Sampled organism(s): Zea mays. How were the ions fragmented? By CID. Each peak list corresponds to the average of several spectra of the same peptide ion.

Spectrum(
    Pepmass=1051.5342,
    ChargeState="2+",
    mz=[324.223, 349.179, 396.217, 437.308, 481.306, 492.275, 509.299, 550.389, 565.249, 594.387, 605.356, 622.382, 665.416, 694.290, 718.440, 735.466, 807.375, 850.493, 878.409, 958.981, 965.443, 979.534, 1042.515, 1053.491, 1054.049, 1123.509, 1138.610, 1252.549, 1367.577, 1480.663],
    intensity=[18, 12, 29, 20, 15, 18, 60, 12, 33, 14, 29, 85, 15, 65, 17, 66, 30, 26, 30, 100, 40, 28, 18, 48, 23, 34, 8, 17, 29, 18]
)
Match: NAPILLLDEASSAIESESSR (99%)
Modified residues: none; Monoisotopic mass: 2101.0539 Da; Bonds covered: 13 of 19
Fragment assignments: 324.22 -> internal PIL, 349.18 -> y3, 396.22 -> b4, 437.31 -> internal PILL, 481.31 -> a5, 492.28 -> b5-NH3, 509.30 -> b5, 550.39 -> internal PILLL, 565.25 -> y5, 594.39 -> a6, 605.36 -> b6-NH3, 622.38 -> b6, 665.42 -> internal PILLLD, 694.29 -> y6, 718.44 -> b7-NH3, 735.47 -> b7, 807.38 -> y7, 850.49 -> b8, 878.41 -> y8, 958.98 -> y18^2, 965.44 -> y9, 979.53 -> b9, 1042.52 -> precursor-H2O^2, 1123.51 -> y11, 1252.55 -> y12, 1367.58 -> y13, 1480.66 -> y14